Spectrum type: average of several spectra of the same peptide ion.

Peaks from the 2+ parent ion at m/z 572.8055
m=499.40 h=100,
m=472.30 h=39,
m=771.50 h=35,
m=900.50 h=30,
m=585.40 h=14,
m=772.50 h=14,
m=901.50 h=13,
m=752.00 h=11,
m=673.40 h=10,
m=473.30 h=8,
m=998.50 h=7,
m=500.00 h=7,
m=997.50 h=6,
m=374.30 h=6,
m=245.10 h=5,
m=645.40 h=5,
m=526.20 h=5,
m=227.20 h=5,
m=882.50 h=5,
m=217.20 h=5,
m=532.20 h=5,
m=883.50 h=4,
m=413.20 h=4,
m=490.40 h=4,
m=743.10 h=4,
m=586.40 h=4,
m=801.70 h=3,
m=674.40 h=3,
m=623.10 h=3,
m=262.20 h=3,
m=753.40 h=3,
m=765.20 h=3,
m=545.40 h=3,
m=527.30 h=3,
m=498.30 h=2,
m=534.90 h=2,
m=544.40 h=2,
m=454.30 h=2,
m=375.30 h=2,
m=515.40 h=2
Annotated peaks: y2+ at 262.20 | y4+ at 472.30 | y5+ at 585.40 | y6+ at 771.50 | y7+ at 900.50 | y8+ at 997.50 | y8++ at 499.40 | b3+ at 374.30 | b5+ at 673.40 | b8+ at 998.50 | y4-H2O+ at 454.30 | y7-H2O+ at 882.50 | b2-H2O+ at 227.20 | a2+ at 217.20 | a5+ at 645.40 | y4+ 13C at 473.30 | y5+ 13C at 586.40 | b5+ 13C at 674.40 | y6+ 13C at 772.50 | y7+ 13C at 901.50
Putative peptide: FPEWLPLDK, probability 99%
Mods: none
Elemental formula: C57H81N11O14
Protein: Disulfide bond formation protein B (dsbB, P0A6M2)
Protein's organism: Escherichia coli
Residues whose order the peaks leave open: P6-L7

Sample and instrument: Sample species: Escherichia coli. Fragmentation = CID. Fragments were measured at unit resolution, so match them within 0.5 m/z.